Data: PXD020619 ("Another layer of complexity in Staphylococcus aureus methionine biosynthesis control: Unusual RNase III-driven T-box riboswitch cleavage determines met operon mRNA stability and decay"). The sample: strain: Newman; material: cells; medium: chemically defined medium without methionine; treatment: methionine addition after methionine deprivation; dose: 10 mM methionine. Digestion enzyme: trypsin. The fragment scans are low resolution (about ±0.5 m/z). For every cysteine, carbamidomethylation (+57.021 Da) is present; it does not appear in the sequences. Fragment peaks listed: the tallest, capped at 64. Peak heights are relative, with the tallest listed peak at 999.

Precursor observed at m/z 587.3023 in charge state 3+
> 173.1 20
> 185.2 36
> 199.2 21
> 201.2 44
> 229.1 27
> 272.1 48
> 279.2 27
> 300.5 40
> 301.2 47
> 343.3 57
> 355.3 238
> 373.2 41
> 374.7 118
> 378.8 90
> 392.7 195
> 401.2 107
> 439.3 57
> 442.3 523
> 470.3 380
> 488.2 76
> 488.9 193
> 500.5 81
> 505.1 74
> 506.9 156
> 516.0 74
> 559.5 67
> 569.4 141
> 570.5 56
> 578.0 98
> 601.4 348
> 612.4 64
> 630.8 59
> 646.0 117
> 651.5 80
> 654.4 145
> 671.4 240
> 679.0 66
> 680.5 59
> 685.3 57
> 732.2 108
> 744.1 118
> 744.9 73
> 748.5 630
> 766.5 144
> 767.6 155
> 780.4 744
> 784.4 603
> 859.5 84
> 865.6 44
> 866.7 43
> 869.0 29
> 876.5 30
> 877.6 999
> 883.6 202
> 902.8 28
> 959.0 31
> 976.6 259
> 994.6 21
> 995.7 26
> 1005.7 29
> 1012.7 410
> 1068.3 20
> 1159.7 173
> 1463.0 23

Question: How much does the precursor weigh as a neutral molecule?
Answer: First m/z − 1.00728, then × 3: 1758.885 Da.

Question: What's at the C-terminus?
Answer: R (arginine).

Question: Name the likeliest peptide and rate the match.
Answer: TVAEVGNIVEFMDGLR(+10) (confidence 99%)

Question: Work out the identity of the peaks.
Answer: {"173.1": "a2", "185.2": "y1", "201.2": "b2", "301.2": "y5 2+", "355.3": "y3", "374.7": "y6 2+", "392.7": "b8 2+", "401.2": "b4", "439.3": "y7 2+", "442.3": "b9 2+", "470.3": "y4", "488.9": "y8 2+", "500.5": "b5", "506.9": "b10 2+", "601.4": "y5", "630.8": "y11 2+", "646.0": "b12 2+", "654.4": "b7-NH3", "671.4": "b7", "680.5": "y12 2+", "732.2": "b14 2+", "748.5": "y6", "766.5": "b8-H2O", "780.4": "y14 2+", "784.4": "b8", "859.5": "y7-H2O", "865.6": "b9-H2O", "877.6": "y7", "883.6": "b9", "976.6": "y8", "994.6": "b10-H2O", "995.7": "b10-NH3", "1012.7": "b10", "1159.7": "b11"}

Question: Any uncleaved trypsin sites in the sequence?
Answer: Missed sites: 0.

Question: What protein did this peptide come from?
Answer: Uncharacterized protein (NWMN_0898, A0A0H3K791), residues 2 to 17.